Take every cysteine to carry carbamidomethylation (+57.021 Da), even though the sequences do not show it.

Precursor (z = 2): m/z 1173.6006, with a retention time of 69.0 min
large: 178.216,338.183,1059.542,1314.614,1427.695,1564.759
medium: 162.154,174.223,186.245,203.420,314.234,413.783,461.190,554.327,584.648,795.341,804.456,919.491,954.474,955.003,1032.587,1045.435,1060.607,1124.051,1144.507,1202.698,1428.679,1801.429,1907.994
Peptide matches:
* VEPITK(+114.04)HIGLVYSGMGPDYR (high, 99%)
Molecular formula: C105H164N28O31S
Precursor error: +1.2 ppm
Matched intensity: 65%
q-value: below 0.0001
Source protein: Proteasome subunit alpha type-2 (PSMA2, P25787)
Protein positions: 65-84
Ion assignments: 338.183 y2 | 554.327 int(PITK(+114.04)) | 795.341 y7 | 919.491 b7 | 954.474 y16^2+ | 1032.587 b8 | 1045.435 y9 | 1059.542 y18^2+ | 1124.051 y19^2+ | 1144.507 y10 | 1202.698 b10 | 1314.614 y12 | 1427.695 y13 | 1564.759 y14

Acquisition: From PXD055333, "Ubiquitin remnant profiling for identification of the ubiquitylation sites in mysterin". Biological source: Homo sapiens. Recorded for this sample: strain: HEK293T; material: cells; extract: K-ε-GG ubiquitin remnant peptide enrichment. Protein digestion was performed with trypsin. Acquisition details: instrument Orbitrap Fusion Lumos, fragmentation HCD.